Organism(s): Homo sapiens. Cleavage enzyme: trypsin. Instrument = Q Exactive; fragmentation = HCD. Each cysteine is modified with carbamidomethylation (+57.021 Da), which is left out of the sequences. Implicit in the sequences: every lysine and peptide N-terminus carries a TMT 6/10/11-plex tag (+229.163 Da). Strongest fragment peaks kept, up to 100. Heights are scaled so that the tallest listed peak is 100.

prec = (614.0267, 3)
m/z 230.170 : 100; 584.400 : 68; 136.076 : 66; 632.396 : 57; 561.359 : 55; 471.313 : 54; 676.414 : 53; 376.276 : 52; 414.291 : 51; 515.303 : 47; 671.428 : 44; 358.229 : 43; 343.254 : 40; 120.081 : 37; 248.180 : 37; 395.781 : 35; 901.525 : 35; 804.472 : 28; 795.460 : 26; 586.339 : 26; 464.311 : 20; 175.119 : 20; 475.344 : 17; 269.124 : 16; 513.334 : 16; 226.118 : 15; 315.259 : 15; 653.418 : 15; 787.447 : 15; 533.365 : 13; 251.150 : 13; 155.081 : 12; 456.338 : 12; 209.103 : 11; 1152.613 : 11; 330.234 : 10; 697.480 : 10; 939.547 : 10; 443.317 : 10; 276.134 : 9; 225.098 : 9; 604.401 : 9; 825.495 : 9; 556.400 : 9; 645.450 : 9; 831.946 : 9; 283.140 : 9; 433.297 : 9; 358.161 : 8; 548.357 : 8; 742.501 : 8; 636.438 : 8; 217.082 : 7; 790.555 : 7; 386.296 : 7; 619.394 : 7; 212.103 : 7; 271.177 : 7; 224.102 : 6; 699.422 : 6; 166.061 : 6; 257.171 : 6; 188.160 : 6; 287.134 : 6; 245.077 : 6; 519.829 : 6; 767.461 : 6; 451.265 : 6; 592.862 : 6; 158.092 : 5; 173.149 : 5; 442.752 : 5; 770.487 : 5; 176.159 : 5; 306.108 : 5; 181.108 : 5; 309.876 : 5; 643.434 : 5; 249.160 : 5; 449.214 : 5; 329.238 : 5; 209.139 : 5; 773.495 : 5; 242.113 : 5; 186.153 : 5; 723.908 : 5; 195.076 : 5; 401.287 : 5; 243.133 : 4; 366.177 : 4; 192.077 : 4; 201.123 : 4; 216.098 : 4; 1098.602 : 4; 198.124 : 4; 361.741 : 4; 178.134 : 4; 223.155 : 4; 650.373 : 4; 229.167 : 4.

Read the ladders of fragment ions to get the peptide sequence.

The precursor at m/z 614.0267, charge 3+, has a neutral mass of 1839.058 Da.

Series: y; read from: C-terminus; start: water plus a proton (19.018):
y1 175.119: +156.101 = R
y3 401.287: +226.168 = perhaps L/I + L/I
y4 548.357: +147.070 = F
y5 619.394: +71.037 = A
y6 676.414: +57.020 = G
y7 804.472: +128.058 = Q
y8 901.525: +97.053 = P
From the end of the y ladder to the whole peptide (MH+): 938.54 = a gap of unknown composition

b ladder as read from the N-terminus, with a proton (1.007) as the base:
b1 358.229: +357.222 = Q with the terminal +229.16
b2 471.313: +113.084 = L/I
b3 584.400: +113.087 = L/I
b4 671.428: +87.028 = S
b6 825.495: +154.067 = a gap that fits G + P (order open)
b7 939.547: +114.052 = N

These steps get as far as QLLS[154.067]NPQGAF[226.168]R, leaving the gaps open. I and L are not distinguished.

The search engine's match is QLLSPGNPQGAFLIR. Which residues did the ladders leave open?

154.067 = PG (calculated 154.074)
226.168 = LI (calculated 226.168)
Peptide mass: 1839.057 Da (calculated).

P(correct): 0.99
Marked peaks:
| m/z | ion |
|---|---|
| 120.081 | imm F |
| 158.092 | y1-NH3 |
| 175.119 | y1 |
| 224.102 | internal SPG-H2O |
| 230.170 | tag ion |
| 242.113 | internal SPG |
| 269.124 | internal PGN |
| 271.177 | y2-NH3 |
| 276.134 | internal GAF |
| 283.140 | internal PQG |
| 330.234 | a1 |
| 358.229 | b1 |
| 366.177 | internal PGNP |
| 401.287 | y3 |
| 442.752 | y8-NH3²⁺ |
| 443.317 | a2 |
| 451.265 | y8²⁺ |
| 471.313 | b2 |
| 548.357 | y4 |
| 556.400 | a3 |
| 584.400 | b3 |
| 619.394 | y5 |
| 643.434 | a4 |
| 653.418 | b4-H2O |
| 671.428 | b4 |
| 676.414 | y6 |
| 787.447 | y7-NH3 |
| 804.472 | y7 |
| 825.495 | b6 |
| 901.525 | y8 |
| 939.547 | b7 |
| 1152.613 | y11-NH3 |